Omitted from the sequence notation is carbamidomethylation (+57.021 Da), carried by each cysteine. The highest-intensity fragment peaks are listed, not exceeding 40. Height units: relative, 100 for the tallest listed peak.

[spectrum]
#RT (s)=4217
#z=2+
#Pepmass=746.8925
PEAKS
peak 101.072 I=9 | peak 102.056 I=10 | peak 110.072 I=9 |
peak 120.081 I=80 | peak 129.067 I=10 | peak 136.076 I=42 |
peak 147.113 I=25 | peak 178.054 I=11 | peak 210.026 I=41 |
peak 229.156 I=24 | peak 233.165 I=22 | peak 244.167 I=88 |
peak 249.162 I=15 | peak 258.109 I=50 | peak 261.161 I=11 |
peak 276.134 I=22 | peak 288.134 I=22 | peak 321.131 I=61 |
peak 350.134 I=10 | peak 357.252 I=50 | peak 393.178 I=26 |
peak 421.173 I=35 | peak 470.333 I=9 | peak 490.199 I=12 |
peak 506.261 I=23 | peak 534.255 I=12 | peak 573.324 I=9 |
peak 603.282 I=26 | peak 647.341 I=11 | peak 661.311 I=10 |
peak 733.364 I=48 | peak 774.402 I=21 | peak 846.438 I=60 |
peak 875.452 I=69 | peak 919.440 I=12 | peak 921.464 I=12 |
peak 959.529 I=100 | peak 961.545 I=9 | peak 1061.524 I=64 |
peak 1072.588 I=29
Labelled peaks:
  959.529 y8
  244.167 y2
  846.438 y7
  357.252 y3
  258.109 b3
  733.364 y6
  136.076 immonium Y
  421.173 b4
  393.178 a4
  147.113 y1
  506.261 a5
  534.255 b5
  490.199 internal LCSE
  647.341 b6
  102.056 immonium E
  350.134 internal GEY
  129.067 b2
  573.324 y5
  101.072 a2
Best hit: AGEYIILCSEIPK (almost certain)
Mods: only the fixed ones
Formula: C67H109N15O21S
Monoisotopic mass: 1491.7643 Da
Explained intensity: 52%
Backbone bonds with an ion: 10 of 12
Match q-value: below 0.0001
Peptide ends: one end was not made by the enzyme
Order not fixed by the main ion series: A1-G2, S9-E10

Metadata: This one is from Homo sapiens. Global proteomics of tracheal aspirate and plasma from intubated extremely premature infants with lung injury, to find the composition and origin of lung fluid proteins and candidate biomarkers of later respiratory outcome. This deposit contains tracheal aspirate and plasma runs from different infants. Cleavage enzyme: trypsin. Run on Q Exactive, fragmented with HCD.